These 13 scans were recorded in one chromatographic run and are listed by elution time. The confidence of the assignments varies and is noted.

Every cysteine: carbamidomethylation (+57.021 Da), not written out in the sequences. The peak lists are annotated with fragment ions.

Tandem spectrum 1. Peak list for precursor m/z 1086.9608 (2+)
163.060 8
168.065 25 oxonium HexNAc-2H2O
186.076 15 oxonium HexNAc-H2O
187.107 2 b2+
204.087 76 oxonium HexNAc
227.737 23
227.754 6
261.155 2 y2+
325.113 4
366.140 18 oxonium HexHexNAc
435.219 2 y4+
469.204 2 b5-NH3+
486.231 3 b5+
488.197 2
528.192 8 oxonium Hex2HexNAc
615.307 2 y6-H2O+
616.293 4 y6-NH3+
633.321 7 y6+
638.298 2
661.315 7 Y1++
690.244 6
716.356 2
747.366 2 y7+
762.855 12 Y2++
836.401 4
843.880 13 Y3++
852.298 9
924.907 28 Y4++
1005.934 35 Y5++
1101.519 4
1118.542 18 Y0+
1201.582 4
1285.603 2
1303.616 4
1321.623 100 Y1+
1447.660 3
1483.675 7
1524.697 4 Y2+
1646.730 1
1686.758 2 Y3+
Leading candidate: VSGQNPTSSN[Glycan:HexNAc2Hex4]K (fairly confident)
Modifications: an N-glycan of composition HexNAc2Hex4 on N10 | Cleavages seen: 5 of 10 | Residues whose order the peaks leave open: V1-S2, G3-Q4, P6-T7, N10-K11

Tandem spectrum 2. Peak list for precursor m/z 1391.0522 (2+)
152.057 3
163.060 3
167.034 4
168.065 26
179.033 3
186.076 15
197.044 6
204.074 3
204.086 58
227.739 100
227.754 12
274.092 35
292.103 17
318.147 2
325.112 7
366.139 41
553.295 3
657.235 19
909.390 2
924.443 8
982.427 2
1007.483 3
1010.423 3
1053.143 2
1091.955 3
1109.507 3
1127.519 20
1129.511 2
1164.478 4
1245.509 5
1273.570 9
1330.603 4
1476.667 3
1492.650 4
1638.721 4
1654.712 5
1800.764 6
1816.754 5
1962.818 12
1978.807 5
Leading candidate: unknown

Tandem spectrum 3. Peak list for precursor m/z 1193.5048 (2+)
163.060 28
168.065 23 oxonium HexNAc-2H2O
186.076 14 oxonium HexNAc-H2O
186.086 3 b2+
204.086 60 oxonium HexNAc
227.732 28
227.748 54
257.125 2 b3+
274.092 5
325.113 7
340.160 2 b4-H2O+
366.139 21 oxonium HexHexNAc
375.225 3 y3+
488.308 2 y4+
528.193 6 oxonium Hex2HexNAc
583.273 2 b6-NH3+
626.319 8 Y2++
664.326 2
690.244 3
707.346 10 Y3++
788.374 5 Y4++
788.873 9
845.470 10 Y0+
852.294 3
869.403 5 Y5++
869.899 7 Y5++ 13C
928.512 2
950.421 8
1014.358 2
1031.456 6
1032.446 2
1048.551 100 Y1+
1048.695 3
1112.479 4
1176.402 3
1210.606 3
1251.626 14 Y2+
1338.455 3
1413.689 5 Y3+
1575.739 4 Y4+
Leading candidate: AN[Glycan:HexNAc2Hex7]ATIEVK (fairly confident)
Modifications: an N-glycan of composition HexNAc2Hex7 on N2 | Cleavages seen: 4 of 7 | Residues whose order the peaks leave open: A1-N2, E6-K8

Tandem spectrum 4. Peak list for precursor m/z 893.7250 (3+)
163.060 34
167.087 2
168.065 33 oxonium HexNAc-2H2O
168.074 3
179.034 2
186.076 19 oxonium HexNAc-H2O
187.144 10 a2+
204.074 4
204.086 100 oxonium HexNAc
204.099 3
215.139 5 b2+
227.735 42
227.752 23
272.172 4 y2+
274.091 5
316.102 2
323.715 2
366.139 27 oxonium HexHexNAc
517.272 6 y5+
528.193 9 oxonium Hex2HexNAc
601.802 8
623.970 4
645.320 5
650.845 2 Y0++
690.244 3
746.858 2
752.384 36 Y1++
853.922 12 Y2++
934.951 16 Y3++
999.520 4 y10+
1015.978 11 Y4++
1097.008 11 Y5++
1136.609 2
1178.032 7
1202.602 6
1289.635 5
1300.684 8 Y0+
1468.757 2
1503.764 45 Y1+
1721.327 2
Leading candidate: TLSPTGN[Glycan:HexNAc2Hex6]ISSAPR (fairly confident)
Modifications: an N-glycan of composition HexNAc2Hex6 on N7 | Cleavages seen: 4 of 12 | Residues whose order the peaks leave open: T1-L2, P4-I8, S9-A11, P12-R13

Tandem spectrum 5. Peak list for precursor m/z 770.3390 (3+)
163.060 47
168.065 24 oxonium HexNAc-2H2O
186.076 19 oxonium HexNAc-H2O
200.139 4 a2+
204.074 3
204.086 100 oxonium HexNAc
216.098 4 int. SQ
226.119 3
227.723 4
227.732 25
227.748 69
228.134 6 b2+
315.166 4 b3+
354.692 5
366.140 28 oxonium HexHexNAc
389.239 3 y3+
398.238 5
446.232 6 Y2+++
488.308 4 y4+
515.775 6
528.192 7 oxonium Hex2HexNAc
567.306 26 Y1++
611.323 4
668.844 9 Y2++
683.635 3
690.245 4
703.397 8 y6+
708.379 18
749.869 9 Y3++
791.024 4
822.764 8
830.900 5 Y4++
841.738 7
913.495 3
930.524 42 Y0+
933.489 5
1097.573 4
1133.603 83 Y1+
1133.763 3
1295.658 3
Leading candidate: N[Glycan:HexNAc2Hex6]ISQVLEK (fairly confident)
Modifications: an N-glycan of composition HexNAc2Hex6 on N1 | Cleavages seen: 4 of 7 | Residues whose order the peaks leave open: N1-I2, L6-K8

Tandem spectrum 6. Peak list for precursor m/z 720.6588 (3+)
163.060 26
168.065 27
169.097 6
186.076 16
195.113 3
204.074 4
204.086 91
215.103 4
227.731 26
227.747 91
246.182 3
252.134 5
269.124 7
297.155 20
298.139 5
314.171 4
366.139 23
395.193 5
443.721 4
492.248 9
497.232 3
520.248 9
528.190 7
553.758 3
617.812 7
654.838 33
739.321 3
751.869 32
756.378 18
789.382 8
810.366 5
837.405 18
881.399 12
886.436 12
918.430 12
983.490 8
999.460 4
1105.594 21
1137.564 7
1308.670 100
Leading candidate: no peptide assigned

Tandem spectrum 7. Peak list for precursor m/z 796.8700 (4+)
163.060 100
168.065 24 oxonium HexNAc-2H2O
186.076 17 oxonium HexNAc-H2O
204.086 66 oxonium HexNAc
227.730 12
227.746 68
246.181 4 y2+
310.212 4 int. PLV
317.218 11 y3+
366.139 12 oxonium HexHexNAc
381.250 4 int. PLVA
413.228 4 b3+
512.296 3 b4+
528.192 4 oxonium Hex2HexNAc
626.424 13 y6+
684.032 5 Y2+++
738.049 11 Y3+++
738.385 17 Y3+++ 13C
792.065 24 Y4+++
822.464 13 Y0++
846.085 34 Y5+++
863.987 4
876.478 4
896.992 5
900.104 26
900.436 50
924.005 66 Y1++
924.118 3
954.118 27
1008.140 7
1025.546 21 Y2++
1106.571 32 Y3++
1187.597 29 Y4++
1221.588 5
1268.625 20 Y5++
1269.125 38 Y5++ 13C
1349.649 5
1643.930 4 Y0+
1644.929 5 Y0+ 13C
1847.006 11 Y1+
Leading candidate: KFHVN[Glycan:HexNAc2Hex7]YTQPLVAVK (fairly confident)
Modifications: an N-glycan of composition HexNAc2Hex7 on N5 | Cleavages seen: 5 of 13 | Residues whose order the peaks leave open: K1-H3, N5-Q8, P9-V11, V13-K14

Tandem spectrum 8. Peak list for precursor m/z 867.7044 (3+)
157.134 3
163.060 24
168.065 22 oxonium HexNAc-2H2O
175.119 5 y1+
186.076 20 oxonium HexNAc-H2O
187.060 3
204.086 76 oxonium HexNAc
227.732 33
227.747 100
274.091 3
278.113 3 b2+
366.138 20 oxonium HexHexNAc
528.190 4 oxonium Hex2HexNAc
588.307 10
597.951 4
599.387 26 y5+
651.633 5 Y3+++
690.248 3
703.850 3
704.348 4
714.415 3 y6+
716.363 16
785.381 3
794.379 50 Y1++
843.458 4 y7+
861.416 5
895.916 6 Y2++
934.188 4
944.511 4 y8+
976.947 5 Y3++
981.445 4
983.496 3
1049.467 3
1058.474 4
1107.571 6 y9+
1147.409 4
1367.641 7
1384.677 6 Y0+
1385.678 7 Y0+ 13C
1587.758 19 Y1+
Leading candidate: YN[Glycan:HexNAc2Hex5]YTEDPTILR (fairly confident)
Modifications: an N-glycan of composition HexNAc2Hex5 on N2 | Cleavages seen: 6 of 10 | Residues whose order the peaks leave open: Y1-N2, P7-L10

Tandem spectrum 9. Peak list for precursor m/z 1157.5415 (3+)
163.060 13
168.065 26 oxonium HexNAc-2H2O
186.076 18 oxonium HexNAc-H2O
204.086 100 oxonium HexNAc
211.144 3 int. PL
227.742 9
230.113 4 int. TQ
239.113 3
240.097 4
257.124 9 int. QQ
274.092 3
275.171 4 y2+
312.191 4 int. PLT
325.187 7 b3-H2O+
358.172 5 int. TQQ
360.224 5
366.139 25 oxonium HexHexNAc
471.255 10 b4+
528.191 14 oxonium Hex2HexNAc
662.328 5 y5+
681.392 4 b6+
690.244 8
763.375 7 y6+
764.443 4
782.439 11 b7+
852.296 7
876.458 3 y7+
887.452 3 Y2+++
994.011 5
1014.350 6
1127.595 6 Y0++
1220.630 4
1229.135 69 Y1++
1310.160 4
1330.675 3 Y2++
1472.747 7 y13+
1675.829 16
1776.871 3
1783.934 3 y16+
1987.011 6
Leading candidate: ITQQPLTPASQVNLTCQVQK with an N-glycan of about 1216 Da, composition not settled (fairly confident)

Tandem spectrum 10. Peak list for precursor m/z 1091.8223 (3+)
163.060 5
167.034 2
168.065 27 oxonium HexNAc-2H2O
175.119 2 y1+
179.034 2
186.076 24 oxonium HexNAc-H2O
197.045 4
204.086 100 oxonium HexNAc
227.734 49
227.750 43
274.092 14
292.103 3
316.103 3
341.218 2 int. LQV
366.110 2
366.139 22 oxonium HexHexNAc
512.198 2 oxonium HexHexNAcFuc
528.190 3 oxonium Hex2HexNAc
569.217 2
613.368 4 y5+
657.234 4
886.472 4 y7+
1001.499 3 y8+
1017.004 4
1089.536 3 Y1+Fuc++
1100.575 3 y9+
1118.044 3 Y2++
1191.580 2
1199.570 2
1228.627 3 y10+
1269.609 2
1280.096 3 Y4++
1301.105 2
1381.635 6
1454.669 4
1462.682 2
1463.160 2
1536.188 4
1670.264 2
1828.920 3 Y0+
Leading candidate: SGGNATLQVDSWPVIER plus an N-glycan near 1445 Da; its composition is open (fairly confident)

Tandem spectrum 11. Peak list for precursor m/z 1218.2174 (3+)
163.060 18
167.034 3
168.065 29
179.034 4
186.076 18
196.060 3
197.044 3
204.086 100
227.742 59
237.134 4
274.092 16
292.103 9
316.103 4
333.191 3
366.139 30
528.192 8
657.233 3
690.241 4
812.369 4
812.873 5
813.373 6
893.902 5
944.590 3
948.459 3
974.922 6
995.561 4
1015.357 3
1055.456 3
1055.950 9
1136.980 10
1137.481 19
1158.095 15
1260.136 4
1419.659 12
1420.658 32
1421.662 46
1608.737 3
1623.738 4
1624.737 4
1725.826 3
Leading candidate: no confident match

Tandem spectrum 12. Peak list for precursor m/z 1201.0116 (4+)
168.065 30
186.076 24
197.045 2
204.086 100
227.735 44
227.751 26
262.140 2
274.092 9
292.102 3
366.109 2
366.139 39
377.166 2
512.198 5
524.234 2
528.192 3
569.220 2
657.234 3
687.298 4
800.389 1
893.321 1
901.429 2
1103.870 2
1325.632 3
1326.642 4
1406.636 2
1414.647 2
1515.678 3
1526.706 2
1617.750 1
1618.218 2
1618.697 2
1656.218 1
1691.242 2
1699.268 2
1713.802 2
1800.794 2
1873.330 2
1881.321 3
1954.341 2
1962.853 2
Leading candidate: unidentified

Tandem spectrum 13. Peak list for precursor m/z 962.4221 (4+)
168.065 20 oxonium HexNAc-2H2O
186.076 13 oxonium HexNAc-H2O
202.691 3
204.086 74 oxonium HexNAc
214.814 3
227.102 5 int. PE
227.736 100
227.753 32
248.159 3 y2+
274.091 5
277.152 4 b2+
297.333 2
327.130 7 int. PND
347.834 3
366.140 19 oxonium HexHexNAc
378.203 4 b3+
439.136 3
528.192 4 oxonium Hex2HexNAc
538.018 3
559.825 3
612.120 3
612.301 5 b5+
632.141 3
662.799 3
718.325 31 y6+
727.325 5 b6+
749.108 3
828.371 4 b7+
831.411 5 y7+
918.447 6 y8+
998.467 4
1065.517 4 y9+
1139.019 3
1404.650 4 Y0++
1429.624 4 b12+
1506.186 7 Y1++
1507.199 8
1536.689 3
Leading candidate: IYTYADTPNDFQLSNFSLPEEDTK, glycosylated (about 1038 Da of glycan, composition uncertain) (fairly confident)

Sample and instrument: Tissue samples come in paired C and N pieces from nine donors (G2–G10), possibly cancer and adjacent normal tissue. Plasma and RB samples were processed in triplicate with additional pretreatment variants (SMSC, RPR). The proteins underwent trypsin digestion. Dissociation method: HCD.